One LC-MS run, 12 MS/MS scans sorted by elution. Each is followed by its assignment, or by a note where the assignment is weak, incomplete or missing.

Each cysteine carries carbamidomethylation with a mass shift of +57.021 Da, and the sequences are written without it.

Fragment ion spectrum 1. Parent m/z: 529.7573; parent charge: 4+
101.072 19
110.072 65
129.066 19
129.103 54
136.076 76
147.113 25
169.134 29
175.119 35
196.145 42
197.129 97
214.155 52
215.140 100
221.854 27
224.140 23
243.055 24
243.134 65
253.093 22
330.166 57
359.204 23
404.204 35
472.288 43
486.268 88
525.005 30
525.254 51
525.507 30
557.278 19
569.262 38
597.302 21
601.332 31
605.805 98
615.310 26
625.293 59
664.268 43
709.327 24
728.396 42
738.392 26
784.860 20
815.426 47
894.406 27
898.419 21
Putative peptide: QLPAHDQDPSKCHELSPR as its M+1 isotope [90%]
Observed mass: 2115.000 Da (M+1 peak)
Matched peaks: 101.072 [a1] | 110.072 [immonium H] | 175.119 [y1] | 214.155 [a2] | 215.140 [int EL-CO] | 224.140 [b2-H2O] | 243.134 [int EL] | 253.093 [int HD] | 330.166 [int ELS] | 359.204 [y3] | 404.204 [y10+++] | 472.288 [y4] | 525.005 [precursor-H2O++++] | 525.254 [precursor-NH3++++] | 525.507 [precursor-NH3++++ iso1] | 557.278 [y9++] | 569.262 [y14+++] | 601.332 [y5] | 605.805 [y10++] | 625.293 [y16+++] | 664.268 [int PAHDQD] | 738.392 [y6] | 784.860 [y13++] | 898.419 [y7]

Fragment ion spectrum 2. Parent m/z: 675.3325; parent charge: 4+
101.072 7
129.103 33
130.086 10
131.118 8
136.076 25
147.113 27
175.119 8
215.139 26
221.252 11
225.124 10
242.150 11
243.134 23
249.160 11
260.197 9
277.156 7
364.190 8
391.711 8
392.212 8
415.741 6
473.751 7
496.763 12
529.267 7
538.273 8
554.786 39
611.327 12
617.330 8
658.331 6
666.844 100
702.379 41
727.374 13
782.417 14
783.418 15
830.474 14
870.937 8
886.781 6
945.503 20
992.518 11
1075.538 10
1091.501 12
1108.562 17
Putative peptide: LQEAQMQQGPEAHKEPPAPSQGPGGK as its M+1 isotope [60%]
Observed mass: 2697.301 Da (M+1 peak)
Matched peaks: 101.072 [immonium Q] | 129.103 [y1-H2O] | 130.086 [y1-NH3] | 147.113 [y1] | 225.124 [b2-NH3] | 242.150 [b2] | 364.190 [y8++] | 496.763 [y11++] | 727.374 [y8] | 870.937 [y18++] | 992.518 [y11]

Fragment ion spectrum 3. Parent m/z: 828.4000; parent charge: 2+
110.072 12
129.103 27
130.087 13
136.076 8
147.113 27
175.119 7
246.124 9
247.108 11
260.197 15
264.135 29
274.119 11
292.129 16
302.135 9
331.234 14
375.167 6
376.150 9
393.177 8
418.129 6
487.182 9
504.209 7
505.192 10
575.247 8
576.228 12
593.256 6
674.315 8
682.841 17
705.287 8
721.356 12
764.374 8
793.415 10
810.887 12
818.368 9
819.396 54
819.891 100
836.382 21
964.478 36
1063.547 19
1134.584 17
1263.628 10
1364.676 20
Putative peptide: QYTEAVKDCTEALK [99%]
Mass error: -1.1 ppm; Observed mass: 1654.785 Da
Matched peaks: 129.103 [y1-H2O] | 130.087 [y1-NH3] | 136.076 [immonium Y] | 147.113 [y1] | 260.197 [y2] | 264.135 [a2] | 274.119 [b2-H2O] | 292.129 [b2] | 302.135 [int TEA] | 331.234 [y3] | 375.167 [b3-H2O] | 376.150 [b3-NH3] | 393.177 [b3] | 504.209 [b4-H2O] | 505.192 [b4-NH3] | 575.247 [b5-H2O] | 576.228 [b5-NH3] | 593.256 [b5] | 674.315 [b6-H2O] | 682.841 [y12++] | 721.356 [y6] | 764.374 [y13++] | 818.368 [y7-H2O] | 819.396 [precursor-H2O++] | 819.891 [precursor-NH3++] | 836.382 [y7] | 964.478 [y8] | 1063.547 [y9] | 1134.584 [y10] | 1263.628 [y11] | 1364.676 [y12]

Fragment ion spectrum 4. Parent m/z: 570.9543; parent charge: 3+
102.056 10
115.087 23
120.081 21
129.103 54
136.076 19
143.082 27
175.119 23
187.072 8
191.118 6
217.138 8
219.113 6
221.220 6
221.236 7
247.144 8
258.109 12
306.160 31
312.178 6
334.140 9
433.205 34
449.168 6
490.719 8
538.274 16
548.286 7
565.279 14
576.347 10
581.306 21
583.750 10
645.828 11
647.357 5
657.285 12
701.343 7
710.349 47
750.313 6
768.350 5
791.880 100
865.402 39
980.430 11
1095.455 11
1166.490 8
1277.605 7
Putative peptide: KYEETRQEVLEMR [99%]
Mass error: +0.2 ppm; Observed mass: 1709.841 Da
Matched peaks: 102.056 [immonium E] | 136.076 [immonium Y] | 175.119 [y1] | 258.109 [int QE] | 306.160 [y2] | 548.286 [y4] | 565.279 [precursor-NH3+++] | 581.306 [y9++] | 645.828 [y10++] | 647.357 [y5] | 701.343 [y11-H2O++] | 710.349 [y11++] | 791.880 [y12++]

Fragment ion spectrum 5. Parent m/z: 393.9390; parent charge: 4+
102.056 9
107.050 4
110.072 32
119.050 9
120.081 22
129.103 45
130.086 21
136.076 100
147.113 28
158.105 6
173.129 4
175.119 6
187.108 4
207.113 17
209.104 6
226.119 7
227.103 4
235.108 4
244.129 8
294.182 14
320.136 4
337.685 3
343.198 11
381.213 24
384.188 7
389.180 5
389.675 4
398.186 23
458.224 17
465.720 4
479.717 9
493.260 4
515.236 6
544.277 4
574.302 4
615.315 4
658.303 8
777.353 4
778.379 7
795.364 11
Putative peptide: KDVDEAHYAYSFK [99%]
Mass error: +0.8 ppm; Observed mass: 1571.727 Da
Matched peaks: 102.056 [immonium E] | 110.072 [immonium H] | 120.081 [immonium F] | 129.103 [y1-H2O] | 130.086 [y1-NH3] | 136.076 [immonium Y] | 147.113 [y1] | 207.113 [int YA-CO] | 209.104 [int AH] | 226.119 [b2-H2O] | 227.103 [b2-NH3] | 235.108 [int YA] | 244.129 [b2] | 294.182 [y2] | 343.198 [b3] | 381.213 [y3] | 389.180 [b7-H2O++] | 398.186 [b7++] | 458.224 [b4] | 479.717 [b8++] | 515.236 [b9++] | 544.277 [y4] | 615.315 [y5] | 658.303 [b6] | 777.353 [b7-H2O] | 778.379 [y6] | 795.364 [b7]

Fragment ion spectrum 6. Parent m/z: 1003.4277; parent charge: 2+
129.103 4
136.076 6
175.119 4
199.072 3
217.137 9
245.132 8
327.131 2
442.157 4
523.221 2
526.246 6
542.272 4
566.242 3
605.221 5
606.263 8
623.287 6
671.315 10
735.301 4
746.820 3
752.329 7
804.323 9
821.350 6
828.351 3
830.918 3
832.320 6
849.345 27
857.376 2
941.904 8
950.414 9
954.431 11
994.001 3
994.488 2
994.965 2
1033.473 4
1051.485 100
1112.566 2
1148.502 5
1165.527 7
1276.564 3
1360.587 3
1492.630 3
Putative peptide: [Acetyl]-MLYDM[Oxidation]ENPPADEYFGR [70%] or [Acetyl]-M[Oxidation]LYDMENPPADEYFGR [20%]
Observed mass: 2004.841 Da
Matched peaks for the first candidate: 136.076 [immonium Y] | 175.119 [y1] | 526.246 [y9++] | 542.272 [y4] | 671.315 [y5] | 857.376 [y7] | 954.431 [y8] | 1033.473 [y9-H2O] | 1051.485 [y9] | 1148.502 [y10-NH3] | 1165.527 [y10] | 1276.564 [y11-H2O] | 1492.630 [y13-CH4SO]

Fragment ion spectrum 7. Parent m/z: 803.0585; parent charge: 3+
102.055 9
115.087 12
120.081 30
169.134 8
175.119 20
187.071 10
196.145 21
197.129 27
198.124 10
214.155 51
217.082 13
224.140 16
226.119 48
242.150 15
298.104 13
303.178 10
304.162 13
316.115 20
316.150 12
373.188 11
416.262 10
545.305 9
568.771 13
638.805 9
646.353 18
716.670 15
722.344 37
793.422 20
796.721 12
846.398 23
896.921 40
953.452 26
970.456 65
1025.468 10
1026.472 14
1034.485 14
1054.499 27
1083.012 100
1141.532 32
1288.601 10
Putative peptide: QLPQFTSPELEAPYSREEER as its M+1 isotope [90%]
Observed mass: 2406.154 Da (M+1 peak)
Matched peaks: 102.055 [immonium E] | 120.081 [immonium F] | 175.119 [y1] | 198.124 [int PQ-CO] | 214.155 [a2] | 224.140 [b2-H2O] | 226.119 [int PQ] | 242.150 [b2] | 304.162 [y2] | 373.188 [int PQF] | 568.771 [y9++] | 722.344 [y18+++] | 796.721 [precursor-H2O+++] | 846.398 [y14++] | 896.921 [y15++] | 970.456 [y16++] | 1034.485 [y17++] | 1083.012 [y18++]

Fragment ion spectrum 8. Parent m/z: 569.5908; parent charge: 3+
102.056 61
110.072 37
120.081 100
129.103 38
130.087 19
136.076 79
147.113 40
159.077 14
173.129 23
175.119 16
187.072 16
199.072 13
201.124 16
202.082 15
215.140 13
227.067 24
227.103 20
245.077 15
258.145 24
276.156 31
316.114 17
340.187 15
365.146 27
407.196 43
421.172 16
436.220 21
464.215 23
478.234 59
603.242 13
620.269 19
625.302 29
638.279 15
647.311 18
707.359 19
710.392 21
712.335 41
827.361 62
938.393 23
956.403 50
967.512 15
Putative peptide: YSNVSSIEDSFAMEK [99%]
Mass error: +0.0 ppm; Observed mass: 1705.751 Da
Matched peaks: 102.056 [immonium E] | 120.081 [immonium F] | 129.103 [y1-H2O] | 130.087 [y1-NH3] | 136.076 [immonium Y] | 147.113 [y1] | 173.129 [int SI-CO] | 201.124 [int SI] | 202.082 [int SN] | 227.067 [int ED-H2O] | 245.077 [int ED] | 258.145 [y2-H2O] | 276.156 [y2] | 365.146 [b3] | 407.196 [y3] | 421.172 [int DSFA] | 436.220 [a4] | 464.215 [b4] | 478.234 [y4] | 620.269 [b6-H2O] | 625.302 [y5] | 638.279 [b6] | 712.335 [y6] | 827.361 [y7] | 938.393 [y8-H2O] | 956.403 [y8]

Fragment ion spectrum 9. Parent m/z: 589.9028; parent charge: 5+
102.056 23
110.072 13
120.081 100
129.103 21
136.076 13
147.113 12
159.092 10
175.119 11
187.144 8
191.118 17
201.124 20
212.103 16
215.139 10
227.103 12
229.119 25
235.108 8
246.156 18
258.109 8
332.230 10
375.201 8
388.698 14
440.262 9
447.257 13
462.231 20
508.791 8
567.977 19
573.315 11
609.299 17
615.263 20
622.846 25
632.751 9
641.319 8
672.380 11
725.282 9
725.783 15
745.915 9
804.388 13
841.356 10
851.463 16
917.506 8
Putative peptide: VEEQEPELTSTPNFVVEVIKNDDGKK as its M+1 isotope [90%]
Observed mass: 2944.478 Da (M+1 peak)
Matched peaks: 102.056 [immonium E] | 120.081 [immonium F] | 129.103 [y1-H2O] | 147.113 [y1] | 187.144 [int LT-CO] | 201.124 [a2] | 212.103 [int PN] | 215.139 [int LT] | 227.103 [int EP] | 229.119 [b2] | 258.109 [int EQ] | 332.230 [y3] | 447.257 [y4] | 508.791 [y9++] | 567.977 [y15+++] | 573.315 [y10++] | 615.263 [b5] | 622.846 [y11++] | 672.380 [y12++] | 745.915 [y13++] | 841.356 [b7] | 851.463 [y15++] | 917.506 [y8]

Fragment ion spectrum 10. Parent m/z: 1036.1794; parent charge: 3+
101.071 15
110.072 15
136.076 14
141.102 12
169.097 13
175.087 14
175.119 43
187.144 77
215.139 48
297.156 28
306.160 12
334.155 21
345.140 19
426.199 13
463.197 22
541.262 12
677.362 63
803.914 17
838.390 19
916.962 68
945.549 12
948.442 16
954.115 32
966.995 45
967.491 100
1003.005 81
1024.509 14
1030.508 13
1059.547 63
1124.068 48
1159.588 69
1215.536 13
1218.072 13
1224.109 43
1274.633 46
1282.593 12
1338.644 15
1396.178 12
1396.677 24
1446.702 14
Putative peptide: TLTN[Deamidated]QTEAELATPEGIYERPVDYLPER [90%] or TLTNQ[Deamidated]TEAELATPEGIYERPVDYLPER [5%]
Mass error: +0.7 ppm; Observed mass: 3105.516 Da
Matched peaks for the first candidate: 101.071 [immonium Q] | 136.076 [immonium Y] | 175.119 [y1] | 187.144 [a2] | 215.139 [b2] | 345.140 [int TN[Deamidated]Q] | 541.262 [b5-H2O] | 677.362 [y5] | 803.914 [y13++] | 916.962 [y15++] | 967.491 [y16++] | 1003.005 [y17++] | 1030.508 [precursor-NH3+++] | 1059.547 [y18++] | 1124.068 [y19++] | 1159.588 [y20++] | 1224.109 [y21++] | 1396.178 [y24++] | 1396.677 [y24++ iso1] | 1446.702 [y25++]

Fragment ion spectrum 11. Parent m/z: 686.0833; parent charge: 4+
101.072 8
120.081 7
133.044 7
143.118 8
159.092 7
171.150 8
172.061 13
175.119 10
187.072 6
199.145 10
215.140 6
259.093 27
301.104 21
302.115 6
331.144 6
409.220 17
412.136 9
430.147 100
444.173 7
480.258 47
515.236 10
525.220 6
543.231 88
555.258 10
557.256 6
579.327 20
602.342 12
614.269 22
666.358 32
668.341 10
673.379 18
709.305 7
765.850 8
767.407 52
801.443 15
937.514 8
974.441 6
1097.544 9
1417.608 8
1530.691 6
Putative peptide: ADQELLMYSHDNIICGITSVAFSR as its M+1 isotope [90%]
Observed mass: 2740.304 Da (M+1 peak)
Matched peaks: 101.072 [immonium Q] | 120.081 [immonium F] | 133.044 [immonium C(cam)] | 175.119 [y1] | 187.072 [b2] | 331.144 [int ICG] | 409.220 [y3] | 444.173 [b4] | 480.258 [y4] | 557.256 [b5] | 579.327 [y5] | 666.358 [y6] | 709.305 [b12++] | 765.850 [b13++] | 767.407 [y7] | 937.514 [y9] | 1097.544 [y10] | 1417.608 [b12] | 1530.691 [b13]

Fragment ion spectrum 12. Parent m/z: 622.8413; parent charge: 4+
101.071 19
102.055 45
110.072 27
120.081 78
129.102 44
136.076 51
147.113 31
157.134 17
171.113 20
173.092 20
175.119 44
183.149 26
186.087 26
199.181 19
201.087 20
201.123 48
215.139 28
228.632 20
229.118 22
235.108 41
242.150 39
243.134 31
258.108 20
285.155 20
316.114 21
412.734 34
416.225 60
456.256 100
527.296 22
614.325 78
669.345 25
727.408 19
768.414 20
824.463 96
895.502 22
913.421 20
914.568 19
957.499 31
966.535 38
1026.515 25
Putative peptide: AEDLEQLGGLLAAAAVAAPLSAPPSR [90%]
Mass error: +1.1 ppm; Observed mass: 2487.336 Da
Matched peaks: 101.071 [immonium Q] | 102.055 [immonium E] | 171.113 [int LG] | 173.092 [a2] | 175.119 [y1] | 201.087 [b2] | 201.123 [int LS] | 215.139 [int LE-CO] | 228.632 [y4++] | 229.118 [int DL] | 242.150 [int QL] | 243.134 [int LE] | 258.108 [int EQ] | 285.155 [int AAAA] | 316.114 [b3] | 412.734 [y8++] | 456.256 [y4] | 527.296 [y5] | 614.325 [y6] | 727.408 [y7] | 824.463 [y8] | 895.502 [y9] | 913.421 [b9] | 966.535 [y10] | 1026.515 [b10]

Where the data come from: Sample from Homo sapiens. The sample: material: bladder tissue; method: LC-MS/MS, Q Exactive HF. Digestion: trypsin. Fragmentation = HCD.